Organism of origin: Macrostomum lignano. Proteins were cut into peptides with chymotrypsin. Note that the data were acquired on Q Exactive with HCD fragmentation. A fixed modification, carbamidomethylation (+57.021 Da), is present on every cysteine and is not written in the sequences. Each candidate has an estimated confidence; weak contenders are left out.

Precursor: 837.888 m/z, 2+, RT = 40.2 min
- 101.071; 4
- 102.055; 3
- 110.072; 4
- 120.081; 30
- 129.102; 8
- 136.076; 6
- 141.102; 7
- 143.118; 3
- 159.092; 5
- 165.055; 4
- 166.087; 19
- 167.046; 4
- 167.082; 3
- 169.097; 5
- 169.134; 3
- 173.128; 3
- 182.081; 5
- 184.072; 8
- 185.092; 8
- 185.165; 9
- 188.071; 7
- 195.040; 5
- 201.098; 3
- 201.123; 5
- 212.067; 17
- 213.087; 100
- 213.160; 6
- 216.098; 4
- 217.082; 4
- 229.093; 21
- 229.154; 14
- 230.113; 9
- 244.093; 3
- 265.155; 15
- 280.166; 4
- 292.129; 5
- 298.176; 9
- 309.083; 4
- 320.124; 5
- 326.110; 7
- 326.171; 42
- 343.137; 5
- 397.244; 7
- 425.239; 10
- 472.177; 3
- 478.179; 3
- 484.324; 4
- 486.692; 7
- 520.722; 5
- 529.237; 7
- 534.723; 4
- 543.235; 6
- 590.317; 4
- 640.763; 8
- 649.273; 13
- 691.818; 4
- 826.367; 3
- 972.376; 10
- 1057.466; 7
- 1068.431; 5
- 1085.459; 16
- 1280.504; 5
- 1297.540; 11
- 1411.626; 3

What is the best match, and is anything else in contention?
NNNENDRDLPDLVF
Certainty: very strong, 99%

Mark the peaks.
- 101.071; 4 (?)
- 102.055; 3 (imm. E)
- 110.072; 4 (?)
- 120.081; 30 (imm. F)
- 129.102; 8 (?)
- 136.076; 6 (?)
- 141.102; 7 (?)
- 143.118; 3 (?)
- 159.092; 5 (?)
- 165.055; 4 (?)
- 166.087; 19 (y1)
- 167.046; 4 (?)
- 167.082; 3 (?)
- 169.097; 5 (?)
- 169.134; 3 (?)
- 173.128; 3 (?)
- 182.081; 5 (?)
- 184.072; 8 (?)
- 185.092; 8 (?)
- 185.165; 9 (?)
- 188.071; 7 (?)
- 195.040; 5 (?)
- 201.098; 3 (a2)
- 201.123; 5 (?)
- 212.067; 17 (b2-NH3)
- 213.087; 100 (?)
- 213.160; 6 (?)
- 216.098; 4 (?)
- 217.082; 4 (?)
- 229.093; 21 (b2)
- 229.154; 14 (?)
- 230.113; 9 (?)
- 244.093; 3 (?)
- 265.155; 15 (y2)
- 280.166; 4 (?)
- 292.129; 5 (?)
- 298.176; 9 (?)
- 309.083; 4 (?)
- 320.124; 5 (?)
- 326.110; 7 (b3-NH3)
- 326.171; 42 (internal-DLP)
- 343.137; 5 (b3)
- 397.244; 7 (?)
- 425.239; 10 (internal-PDLV)
- 472.177; 3 (b4)
- 478.179; 3 (b8-NH3++)
- 484.324; 4 (?)
- 486.692; 7 (b8++)
- 520.722; 5 (?)
- 529.237; 7 (?)
- 534.723; 4 (b9-NH3++)
- 543.235; 6 (b9++)
- 590.317; 4 (y5)
- 640.763; 8 (b11-NH3++)
- 649.273; 13 (b11++)
- 691.818; 4 (?)
- 826.367; 3 (?)
- 972.376; 10 (b8)
- 1057.466; 7 (a9)
- 1068.431; 5 (b9-NH3)
- 1085.459; 16 (b9)
- 1280.504; 5 (b11-NH3)
- 1297.540; 11 (b11)
- 1411.626; 3 (?)